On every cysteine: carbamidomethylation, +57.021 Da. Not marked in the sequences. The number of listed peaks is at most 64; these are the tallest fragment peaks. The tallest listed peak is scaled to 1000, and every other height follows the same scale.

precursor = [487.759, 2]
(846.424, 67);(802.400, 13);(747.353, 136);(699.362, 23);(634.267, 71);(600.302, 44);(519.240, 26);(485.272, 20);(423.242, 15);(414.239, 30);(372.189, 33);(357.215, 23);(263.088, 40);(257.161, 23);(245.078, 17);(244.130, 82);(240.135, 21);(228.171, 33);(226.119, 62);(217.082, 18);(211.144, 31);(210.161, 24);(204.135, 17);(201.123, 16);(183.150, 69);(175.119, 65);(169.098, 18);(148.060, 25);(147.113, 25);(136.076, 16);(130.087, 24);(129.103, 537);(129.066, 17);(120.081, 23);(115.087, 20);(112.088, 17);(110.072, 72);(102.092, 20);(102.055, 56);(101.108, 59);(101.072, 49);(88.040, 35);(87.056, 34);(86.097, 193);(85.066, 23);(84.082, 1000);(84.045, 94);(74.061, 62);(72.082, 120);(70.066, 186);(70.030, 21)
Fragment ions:
  148.060 y1 +E
  263.088 y2 +D
  519.240 y5 +KGA
  634.267 y6 +D
  747.353 y7 +I
  846.424 y8 +V
  228.171 b2 +KV
  414.239 b8²⁺
  245.078 y2-H2O
  210.161 b2-H2O
  211.144 b2-NH3
  101.108 a1
  257.161 internal KGA
  357.215 internal IDK
  372.189 internal DKGA
  72.082 V immonium
  84.045 E-H2O immonium
  84.082 K-NH3 immonium
  86.097 L/I immonium
  88.040 D immonium
  102.055 E immonium
Ranked matches:
#1 KVIDKGADE (prob. 99%)
PTMs: none | Intensity explained: 57% | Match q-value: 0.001 | Observed mass: 973.503 Da | Order not fixed by the main ion series: K5-A7

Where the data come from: Proteolytic enzyme: trypsin. The peptide ions were fragmented by HCD; the mass spectrometer was Q Exactive HF.